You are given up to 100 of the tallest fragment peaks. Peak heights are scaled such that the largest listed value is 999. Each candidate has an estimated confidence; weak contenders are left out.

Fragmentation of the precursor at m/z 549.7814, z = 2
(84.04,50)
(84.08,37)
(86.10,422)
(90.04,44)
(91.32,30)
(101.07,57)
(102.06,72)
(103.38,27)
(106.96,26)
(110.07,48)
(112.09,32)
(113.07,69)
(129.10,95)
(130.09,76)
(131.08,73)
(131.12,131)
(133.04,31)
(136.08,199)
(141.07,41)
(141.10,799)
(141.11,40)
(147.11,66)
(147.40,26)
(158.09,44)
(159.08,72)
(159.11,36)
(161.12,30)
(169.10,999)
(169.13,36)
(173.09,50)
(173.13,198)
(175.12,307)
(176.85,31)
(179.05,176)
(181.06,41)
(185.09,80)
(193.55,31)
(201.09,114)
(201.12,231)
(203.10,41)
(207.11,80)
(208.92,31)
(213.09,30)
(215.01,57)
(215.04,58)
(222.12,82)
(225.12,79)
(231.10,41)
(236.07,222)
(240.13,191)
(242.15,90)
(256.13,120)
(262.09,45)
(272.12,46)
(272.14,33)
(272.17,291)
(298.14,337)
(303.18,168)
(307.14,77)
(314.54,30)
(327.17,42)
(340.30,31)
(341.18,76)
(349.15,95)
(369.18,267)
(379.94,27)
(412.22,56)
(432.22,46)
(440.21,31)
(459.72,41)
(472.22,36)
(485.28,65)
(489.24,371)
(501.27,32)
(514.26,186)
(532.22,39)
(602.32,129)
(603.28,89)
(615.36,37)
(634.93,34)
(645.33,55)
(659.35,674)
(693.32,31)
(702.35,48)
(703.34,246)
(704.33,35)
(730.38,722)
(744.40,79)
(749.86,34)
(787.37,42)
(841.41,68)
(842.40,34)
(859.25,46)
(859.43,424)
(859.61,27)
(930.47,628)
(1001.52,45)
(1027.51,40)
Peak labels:
175.12 → y1 +R
303.18 → y3 +GA
432.22 → y4 +E
489.24 → y5 +G
602.32 → y6 +I
659.35 → y7 +G
730.38 → y8 +A
859.43 → y9 +E
930.47 → y10 +A
1027.51 → y11 +P
514.26 → y11++
169.10 → b2 +AP
240.13 → b3 +A
369.18 → b4 +E
440.21 → b5 +A
158.09 → y1-NH3
472.22 → y5-NH3
841.41 → y9-H2O
842.40 → y9-NH3
222.12 → b3-H2O
141.10 → a2
341.18 → a4
412.22 → a5
173.09 → int. AE-CO
201.09 → int. AE
242.15 → int. AGI
272.12 → int. AEA
298.14 → int. PAE
84.04 → imm. E-H2O
86.10 → imm. L/I
102.06 → imm. E
112.09 → imm. R-NH3
Interpretation: APAEAGIGEGAR [99%]
Chemical formula: C45H75N15O17; Calculated mass: 1097.5465 Da; Precursor mass error: +1.6 ppm; Backbone bonds with an ion: 10 of 11; Source protein: Retinitis pigmentosa 1-like 1 protein (Rp1l1, Q8CGM2); Position in protein: 1022-1033; Stretches of unproven order: G10-A11

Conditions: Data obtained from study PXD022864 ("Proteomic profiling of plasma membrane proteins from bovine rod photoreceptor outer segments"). Organisms in this study: Bos taurus and Mus musculus. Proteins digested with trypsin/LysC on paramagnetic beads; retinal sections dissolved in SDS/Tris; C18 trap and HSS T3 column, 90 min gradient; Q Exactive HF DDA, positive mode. enzyme=trypsin. Instrument: Q Exactive HF, HCD.